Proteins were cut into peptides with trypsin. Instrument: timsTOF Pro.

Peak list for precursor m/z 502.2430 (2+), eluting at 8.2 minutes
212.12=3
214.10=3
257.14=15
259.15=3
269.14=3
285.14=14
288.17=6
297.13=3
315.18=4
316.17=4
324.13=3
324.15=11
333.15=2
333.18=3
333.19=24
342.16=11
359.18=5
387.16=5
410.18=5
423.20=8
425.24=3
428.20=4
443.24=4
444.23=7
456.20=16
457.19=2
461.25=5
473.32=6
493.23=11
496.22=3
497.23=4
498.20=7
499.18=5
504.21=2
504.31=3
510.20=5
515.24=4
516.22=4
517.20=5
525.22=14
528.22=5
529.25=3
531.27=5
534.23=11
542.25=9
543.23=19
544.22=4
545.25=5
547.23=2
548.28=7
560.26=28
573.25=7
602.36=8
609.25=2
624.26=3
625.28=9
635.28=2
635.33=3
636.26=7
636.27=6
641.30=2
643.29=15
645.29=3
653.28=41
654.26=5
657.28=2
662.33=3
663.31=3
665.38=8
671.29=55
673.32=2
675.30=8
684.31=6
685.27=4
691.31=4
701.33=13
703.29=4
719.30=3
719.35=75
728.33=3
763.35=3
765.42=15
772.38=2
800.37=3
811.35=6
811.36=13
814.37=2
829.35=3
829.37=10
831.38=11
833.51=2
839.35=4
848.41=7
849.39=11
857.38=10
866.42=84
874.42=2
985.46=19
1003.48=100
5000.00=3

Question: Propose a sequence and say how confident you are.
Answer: HFGNSQWK
How sure: secure

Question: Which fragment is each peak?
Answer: a2 at 257.14; b2 at 285.14; y2-H2O at 315.18; y2-NH3 at 316.17; b3-H2O at 324.15; y2 at 333.19; b3 at 342.16; GNSQ internal at 387.16; y3-H2O at 443.24; y3-NH3 at 444.23; b4 at 456.20; y3 at 461.25; p-H2O++ at 493.23; a5 at 515.24; NSQW internal at 516.22; b5-H2O at 525.22; b5 at 543.23; y4 at 548.28; a6 at 643.29; b6-H2O at 653.28; b6-NH3 at 654.26; y5 at 662.33; b6 at 671.29; y6 at 719.35; a7 at 829.37; b7-H2O at 839.35; y7-H2O at 848.41; y7-NH3 at 849.39; b7 at 857.38; y7 at 866.42; p at 1003.48

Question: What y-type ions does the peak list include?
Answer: y2, y3, y4, y5, y6 and y7.